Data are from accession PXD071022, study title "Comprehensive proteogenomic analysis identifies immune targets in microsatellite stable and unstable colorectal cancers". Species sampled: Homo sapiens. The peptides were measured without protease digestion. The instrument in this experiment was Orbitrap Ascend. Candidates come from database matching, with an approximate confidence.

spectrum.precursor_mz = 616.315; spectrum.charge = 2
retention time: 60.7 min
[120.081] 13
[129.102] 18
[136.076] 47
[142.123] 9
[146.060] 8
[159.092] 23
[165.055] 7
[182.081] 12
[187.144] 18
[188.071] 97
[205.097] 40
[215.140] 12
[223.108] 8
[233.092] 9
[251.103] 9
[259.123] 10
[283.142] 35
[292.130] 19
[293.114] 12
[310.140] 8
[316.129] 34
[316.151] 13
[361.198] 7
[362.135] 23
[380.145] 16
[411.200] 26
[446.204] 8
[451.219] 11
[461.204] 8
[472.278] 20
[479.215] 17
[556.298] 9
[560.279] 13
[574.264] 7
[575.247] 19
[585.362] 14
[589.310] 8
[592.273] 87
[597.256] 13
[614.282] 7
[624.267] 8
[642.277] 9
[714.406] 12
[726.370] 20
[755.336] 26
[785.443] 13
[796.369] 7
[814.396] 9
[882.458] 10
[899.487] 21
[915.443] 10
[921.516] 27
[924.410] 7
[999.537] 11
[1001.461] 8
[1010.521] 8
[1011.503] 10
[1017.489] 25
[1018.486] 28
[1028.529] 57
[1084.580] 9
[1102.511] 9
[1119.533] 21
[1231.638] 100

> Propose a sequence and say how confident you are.
ITYQHIDRW
Match probability: 99%

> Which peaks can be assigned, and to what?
{"136.076": "imm(Y)", "159.092": "imm(W)", "187.144": "a2", "205.097": "y1", "215.140": "b2", "361.198": "y2", "589.310": "y4", "726.370": "y5", "1017.489": "y7", "1018.486": "y7 M+1"}
Probable co-eluting peptide: YSEVYPGQQY, 2+, precursor 617.28. Ions: y1 182.081, b2 251.103, y2 310.140, b3 380.145, b4 479.215, y5 592.273, b5 642.277, y6 755.336, b8 924.410